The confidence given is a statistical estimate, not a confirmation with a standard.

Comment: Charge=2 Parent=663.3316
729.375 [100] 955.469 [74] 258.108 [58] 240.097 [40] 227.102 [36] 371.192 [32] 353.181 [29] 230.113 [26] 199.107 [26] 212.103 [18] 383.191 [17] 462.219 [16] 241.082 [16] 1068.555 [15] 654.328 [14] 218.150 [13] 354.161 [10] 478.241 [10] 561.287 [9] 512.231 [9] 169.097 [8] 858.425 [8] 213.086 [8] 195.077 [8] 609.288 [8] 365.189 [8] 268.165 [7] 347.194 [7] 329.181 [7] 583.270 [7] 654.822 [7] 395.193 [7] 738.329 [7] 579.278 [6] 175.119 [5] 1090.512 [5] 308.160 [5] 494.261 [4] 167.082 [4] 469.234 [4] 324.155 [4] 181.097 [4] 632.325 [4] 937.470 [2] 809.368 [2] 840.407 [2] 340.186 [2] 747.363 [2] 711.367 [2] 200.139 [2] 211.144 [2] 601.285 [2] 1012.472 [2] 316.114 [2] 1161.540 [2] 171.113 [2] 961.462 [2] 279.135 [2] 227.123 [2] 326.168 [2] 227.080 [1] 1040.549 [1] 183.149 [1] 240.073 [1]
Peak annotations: 169.097 (internal PA); 171.113 (internal AV); 183.149 (internal LP-CO); 199.107 (internal PE-CO); 200.139 (y2-H2O+); 211.144 (internal LP); 218.150 (y2+); 227.102 (internal PE); 230.113 (a2+); 240.097 (b2-H2O+); 241.082 (b2-NH3+); 258.108 (b2+); 268.165 (internal PAV); 316.114 (internal DEA); 324.155 (internal PEP); 329.181 (y3-H2O+); 340.186 (internal ELP); 347.194 (y3+); 353.181 (b3-H2O+); 354.161 (b3-NH3+); 365.189 (y7++); 371.192 (b3+); 383.191 (internal PAVD); 395.193 (internal PEPA); 462.219 (y4+); 469.234 (y9-H2O++); 478.241 (y9++); 494.261 (internal PEPAV); 512.231 (internal PAVDE); 561.287 (y5+); 579.278 (b5-H2O+); 583.270 (internal PAVDEA); 609.288 (internal PEPAVD); 632.325 (y6+); 654.328 (precursor-H2O++); 654.822 (precursor-NH3++); 711.367 (y7-H2O+); 729.375 (y7+); 747.363 (b7-H2O+); 840.407 (y8-H2O+); 858.425 (y8+); 937.470 (y9-H2O+); 955.469 (y9+); 961.462 (b9-H2O+); 1068.555 (y10+); 1090.512 (b10-H2O+); 1161.540 (b11-H2O+)
Match: QELPEPAVDEAK
How sure: 0.99
Formula: C57H92N14O22
Theoretical neutral mass: 1324.6511 Da
Mass error: -1.8 ppm
Share of listed intensity explained: 90%
Cleavages seen: 9 of 11
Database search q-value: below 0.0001
Observed mass: 1324.649 Da

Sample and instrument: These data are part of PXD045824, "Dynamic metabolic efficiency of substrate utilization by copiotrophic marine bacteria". Species in the dataset: Alteromonas macleodii and Ruegeria pomeroyi DSS-3. Conditions of this sample: strain: DSS-3; material: cells; medium: acetate. The peptides result from digestion with trypsin. The spectra were recorded on Orbitrap Fusion.